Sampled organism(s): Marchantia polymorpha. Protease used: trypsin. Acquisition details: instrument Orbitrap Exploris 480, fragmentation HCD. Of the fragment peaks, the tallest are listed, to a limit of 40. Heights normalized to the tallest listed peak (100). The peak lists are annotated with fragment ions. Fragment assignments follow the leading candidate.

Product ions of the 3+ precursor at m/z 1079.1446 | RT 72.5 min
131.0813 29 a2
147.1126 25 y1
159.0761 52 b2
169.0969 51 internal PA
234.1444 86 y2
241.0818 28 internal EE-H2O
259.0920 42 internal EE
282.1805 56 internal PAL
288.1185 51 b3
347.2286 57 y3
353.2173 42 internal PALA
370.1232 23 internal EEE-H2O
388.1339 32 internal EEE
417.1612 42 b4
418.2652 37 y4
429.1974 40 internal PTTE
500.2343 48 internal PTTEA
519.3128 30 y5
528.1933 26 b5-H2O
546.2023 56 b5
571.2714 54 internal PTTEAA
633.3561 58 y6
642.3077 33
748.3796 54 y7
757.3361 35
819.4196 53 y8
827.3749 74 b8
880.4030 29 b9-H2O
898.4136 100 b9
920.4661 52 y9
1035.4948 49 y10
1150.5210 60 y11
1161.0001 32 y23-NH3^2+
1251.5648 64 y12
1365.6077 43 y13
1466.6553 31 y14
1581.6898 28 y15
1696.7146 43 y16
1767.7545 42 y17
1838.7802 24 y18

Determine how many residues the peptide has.
32 amino acid residues.

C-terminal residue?
Lysine, written K.

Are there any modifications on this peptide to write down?
Modifications to report: none.

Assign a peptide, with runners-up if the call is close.
SAEEEPALAPTTEAAADDTNTDDTADNTALSK (99%)

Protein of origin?
Uncharacterized protein (AXG93_2381s1380, A0A176VQ56), residues 3294 to 3325.

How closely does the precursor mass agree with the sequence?
The error is -1.6 ppm relative to the theoretical m/z of 1079.1463.

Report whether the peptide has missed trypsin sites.
None were missed.